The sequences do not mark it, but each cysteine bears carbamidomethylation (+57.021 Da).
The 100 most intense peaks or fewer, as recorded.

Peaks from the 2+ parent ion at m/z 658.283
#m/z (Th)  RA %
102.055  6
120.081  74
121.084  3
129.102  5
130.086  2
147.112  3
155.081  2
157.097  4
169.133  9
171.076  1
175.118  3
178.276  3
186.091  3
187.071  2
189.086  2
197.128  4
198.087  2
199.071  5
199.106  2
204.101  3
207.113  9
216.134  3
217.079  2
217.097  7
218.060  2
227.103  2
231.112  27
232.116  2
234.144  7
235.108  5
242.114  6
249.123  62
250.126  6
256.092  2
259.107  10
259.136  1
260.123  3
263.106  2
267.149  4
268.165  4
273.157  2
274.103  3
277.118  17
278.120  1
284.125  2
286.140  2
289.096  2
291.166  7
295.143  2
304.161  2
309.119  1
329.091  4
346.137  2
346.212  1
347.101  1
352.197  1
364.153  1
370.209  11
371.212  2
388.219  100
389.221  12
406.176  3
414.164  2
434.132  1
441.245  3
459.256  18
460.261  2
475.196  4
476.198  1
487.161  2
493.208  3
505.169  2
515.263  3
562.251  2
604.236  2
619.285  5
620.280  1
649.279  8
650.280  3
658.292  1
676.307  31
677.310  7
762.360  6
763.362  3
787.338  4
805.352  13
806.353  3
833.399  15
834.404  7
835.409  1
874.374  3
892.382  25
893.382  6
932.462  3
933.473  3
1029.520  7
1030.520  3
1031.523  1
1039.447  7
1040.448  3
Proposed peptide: EFFSEGCAPGSK (99%)
Modifications: only the fixed ones; Chemical formula: C57H82N14O20S; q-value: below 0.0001; Species: Homo sapiens; Cleavage: one end was not made by the enzyme; Order not fixed by the main ion series: E1-F2
Fragment assignments:
102.055,a1
120.081,immonium F
121.084,immonium F isotope
129.102,y1-H2O
130.086,y1-NH3
147.112,y1
155.081,int. PG
187.071,int. EG
207.113,int. FS-CO
216.134,y2-H2O
217.097,int. FS-H2O
218.060,int. GC
234.144,y2
235.108,int. FS
242.114,int. PGS
249.123,a2
250.126,a2 isotope
256.092,int. SEG-H2O
259.107,b2-H2O
267.149,int. FF-CO
273.157,y3-H2O
274.103,int. SEG
277.118,b2
278.120,b2 isotope
289.096,int. GCA
291.166,y3
295.143,int. FF
329.091,int. EGC-H2O
347.101,int. EGC
370.209,y4-H2O
371.212,y4-H2O isotope
388.219,y4
389.221,y4 isotope
406.176,b3-H2O
434.132,int. SEGC
441.245,y5-H2O
459.256,y5
460.261,y5 isotope
493.208,b4-H2O
619.285,y6
649.279,p-H2O++
676.307,y7
677.310,y7 isotope
787.338,y8-H2O
805.352,y8
806.353,y8 isotope
874.374,y9-H2O
892.382,y9
893.382,y9 isotope
1039.447,y10
1040.448,y10 isotope

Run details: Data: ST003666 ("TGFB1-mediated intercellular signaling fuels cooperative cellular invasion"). Origin (species): Homo sapiens. Experimental condition: material: conditioned medium; strain: leader subpopulation. Proteolysis: trypsin. Mass spectrometer: Thermo Orbitrap Fusion Lumos Tribrid. Fragmentation method: HCD.